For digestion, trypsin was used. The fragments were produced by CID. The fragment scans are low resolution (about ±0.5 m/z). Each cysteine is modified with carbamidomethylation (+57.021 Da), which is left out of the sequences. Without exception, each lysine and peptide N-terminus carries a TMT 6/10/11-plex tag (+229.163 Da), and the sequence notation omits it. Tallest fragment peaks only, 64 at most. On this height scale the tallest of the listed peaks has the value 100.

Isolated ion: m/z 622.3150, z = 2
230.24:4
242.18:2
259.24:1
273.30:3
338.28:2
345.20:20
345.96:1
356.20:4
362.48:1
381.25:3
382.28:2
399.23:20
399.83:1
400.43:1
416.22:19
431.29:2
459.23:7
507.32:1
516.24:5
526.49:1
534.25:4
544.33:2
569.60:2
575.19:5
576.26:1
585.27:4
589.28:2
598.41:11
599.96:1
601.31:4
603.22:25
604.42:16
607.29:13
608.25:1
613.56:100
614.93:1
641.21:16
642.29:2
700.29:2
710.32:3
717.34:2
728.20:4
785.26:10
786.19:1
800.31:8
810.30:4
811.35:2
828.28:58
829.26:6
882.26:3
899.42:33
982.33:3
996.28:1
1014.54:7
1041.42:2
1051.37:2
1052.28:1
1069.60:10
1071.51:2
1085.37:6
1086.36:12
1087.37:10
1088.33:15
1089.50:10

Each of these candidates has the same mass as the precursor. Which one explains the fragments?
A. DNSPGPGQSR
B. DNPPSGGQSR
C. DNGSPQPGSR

C, peptide DNGSPQPGSR.

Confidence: 0.99
Annotated peaks: y4 at 416.22 | y6 at 641.21 | y8 at 785.26 | y9 at 899.42 | b1 at 345.20 | b2 at 459.23 | b3 at 516.24 | b4 at 603.22 | b5 at 700.29 | b6 at 828.28 | b8 at 982.33 | b9 at 1069.60 | y4-NH3 at 399.23 | y7-H2O at 710.32 | b4-H2O at 585.27 | b6-H2O at 810.30 | a2 at 431.29 | a4 at 575.19 | precursor-H2O++ at 613.56 | y6 isotope at 642.29 | y8 isotope at 786.19 | b6 isotope at 829.26